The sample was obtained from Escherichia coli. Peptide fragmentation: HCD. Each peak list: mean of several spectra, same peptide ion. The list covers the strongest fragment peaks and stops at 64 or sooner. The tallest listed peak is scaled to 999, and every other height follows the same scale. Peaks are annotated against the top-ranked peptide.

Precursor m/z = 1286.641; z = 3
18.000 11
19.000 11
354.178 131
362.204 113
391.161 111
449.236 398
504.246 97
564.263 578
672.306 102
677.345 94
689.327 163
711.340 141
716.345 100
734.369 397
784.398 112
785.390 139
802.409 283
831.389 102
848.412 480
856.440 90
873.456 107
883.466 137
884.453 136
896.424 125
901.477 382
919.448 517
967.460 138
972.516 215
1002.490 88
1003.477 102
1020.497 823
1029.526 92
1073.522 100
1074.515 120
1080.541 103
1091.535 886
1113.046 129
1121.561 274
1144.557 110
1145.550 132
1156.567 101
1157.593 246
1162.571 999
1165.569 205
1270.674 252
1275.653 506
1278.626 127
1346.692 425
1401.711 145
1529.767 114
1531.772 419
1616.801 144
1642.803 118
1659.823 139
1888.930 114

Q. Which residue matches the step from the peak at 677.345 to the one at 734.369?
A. The two peaks differ by 57.024; this matches glycine (G), residue mass 57.021.

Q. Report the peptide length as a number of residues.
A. Residues: 39.

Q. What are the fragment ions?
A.
354.18 → int PAGQ
362.20 → y(3)
391.16 → b(4)
449.24 → y(4)
504.25 → b(5)
564.26 → y(5)
672.31 → b(7)-NH3
677.35 → y(6)
689.33 → b(7)
734.37 → y(7)
784.40 → b(8)-H2O
785.39 → b(8)-NH3
802.41 → b(8)
831.39 → y(8)-NH3
848.41 → y(8)
883.47 → b(9)-H2O
884.45 → b(9)-NH3
901.48 → b(9)
919.45 → y(9)
972.52 → b(10)
1002.49 → y(10)-H2O
1003.48 → y(10)-NH3
1020.50 → y(10)
1073.52 → y(11)-H2O
1074.52 → y(11)-NH3
1091.54 → y(11)
1113.05 → y(23)-NH3++
1121.56 → y(23)++
1144.56 → y(12)-H2O
1145.55 → y(12)-NH3
1156.57 → y(24)-NH3++
1157.59 → b(12)
1162.57 → y(12)
1270.67 → b(13)
1275.65 → y(13)
1346.69 → y(14)
1401.71 → b(14)
1529.77 → b(15)
1531.77 → y(16)
1616.80 → b(16)
1642.80 → y(17)-NH3
1659.82 → y(17)
1888.93 → y(19)

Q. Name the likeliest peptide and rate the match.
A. FAGDLGQLVAGQIMQSPAGQTQQGQALAATANGIDSNTK (prob. 99%)

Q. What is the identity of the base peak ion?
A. m/z 1162.571 represents y(12), namely the last 12 residues (AATANGIDSNTK), charge 1+.

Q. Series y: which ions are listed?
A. y3, y4, y5, y6, y7, y8, y9, y10, y11, y12, y13, y14, y16, y17, y19 and y23.

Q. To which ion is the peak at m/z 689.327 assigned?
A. At m/z 689.327: b(7), corresponding to the first 7 residues (FAGDLGQ), charge 1+.